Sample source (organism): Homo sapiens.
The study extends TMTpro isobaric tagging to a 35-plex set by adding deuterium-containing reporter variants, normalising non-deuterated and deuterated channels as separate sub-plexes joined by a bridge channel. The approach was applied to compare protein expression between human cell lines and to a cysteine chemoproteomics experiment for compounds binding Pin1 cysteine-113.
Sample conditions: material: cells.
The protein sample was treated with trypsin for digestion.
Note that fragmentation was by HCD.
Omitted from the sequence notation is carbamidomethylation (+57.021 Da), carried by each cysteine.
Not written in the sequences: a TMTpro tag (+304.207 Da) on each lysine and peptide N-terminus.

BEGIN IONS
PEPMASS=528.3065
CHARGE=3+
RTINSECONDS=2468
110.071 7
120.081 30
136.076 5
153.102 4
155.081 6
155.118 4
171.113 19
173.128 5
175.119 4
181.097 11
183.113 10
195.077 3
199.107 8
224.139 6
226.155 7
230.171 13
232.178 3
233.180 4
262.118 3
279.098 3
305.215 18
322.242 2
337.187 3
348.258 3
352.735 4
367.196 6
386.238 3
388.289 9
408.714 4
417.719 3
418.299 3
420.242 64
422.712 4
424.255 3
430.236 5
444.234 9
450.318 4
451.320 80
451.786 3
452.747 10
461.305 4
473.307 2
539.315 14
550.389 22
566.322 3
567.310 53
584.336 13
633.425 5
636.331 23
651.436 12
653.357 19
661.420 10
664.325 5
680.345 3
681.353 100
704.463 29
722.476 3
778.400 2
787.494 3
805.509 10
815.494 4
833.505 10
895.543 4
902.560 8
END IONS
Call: unassigned
Measured neutral mass: 1581.898 Da